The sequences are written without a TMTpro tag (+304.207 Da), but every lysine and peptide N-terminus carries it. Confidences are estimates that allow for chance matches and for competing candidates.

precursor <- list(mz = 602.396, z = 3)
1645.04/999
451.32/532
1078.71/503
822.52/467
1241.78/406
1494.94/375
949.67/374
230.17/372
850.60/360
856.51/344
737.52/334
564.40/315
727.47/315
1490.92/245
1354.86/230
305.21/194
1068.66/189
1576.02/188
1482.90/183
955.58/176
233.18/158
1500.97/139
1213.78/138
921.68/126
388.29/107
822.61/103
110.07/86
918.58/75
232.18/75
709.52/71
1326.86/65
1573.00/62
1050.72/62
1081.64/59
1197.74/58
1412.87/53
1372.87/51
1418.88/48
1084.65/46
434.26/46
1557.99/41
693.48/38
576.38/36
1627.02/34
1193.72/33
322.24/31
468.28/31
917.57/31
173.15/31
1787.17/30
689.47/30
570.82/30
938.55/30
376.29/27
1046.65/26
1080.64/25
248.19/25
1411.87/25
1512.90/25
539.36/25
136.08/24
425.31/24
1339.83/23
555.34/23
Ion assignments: 451.32: y1, 564.40: y2, 727.47: y3, 856.51: y4, 955.58: y5, 1068.66: y6, 737.52: b1, 850.60: b2, 949.67: b3, 1078.71: b4, 1241.78: b5, 1354.86: b6, 938.55: y5-NH3, 709.52: a1, 822.61: a2, 921.68: a3, 1050.72: a4, 1213.78: a5, 1326.86: a6, 136.08: Imm-Y, 305.21: intact tag
Match: KLVEYLK
Confidence in the match: 0.99
Next best: none in contention
Modifications: only the fixed ones; Share of listed intensity explained: 52%; Bond coverage: 6 of 6; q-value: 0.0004

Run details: Organism of origin: Mus musculus. Sample details: strain: C57BL/6J; genotype: wild type; mixed in run: ages 6, 15, 24 and 30 months. The protease used was trypsin. Measurements were performed with Orbitrap Fusion Lumos as the instrument.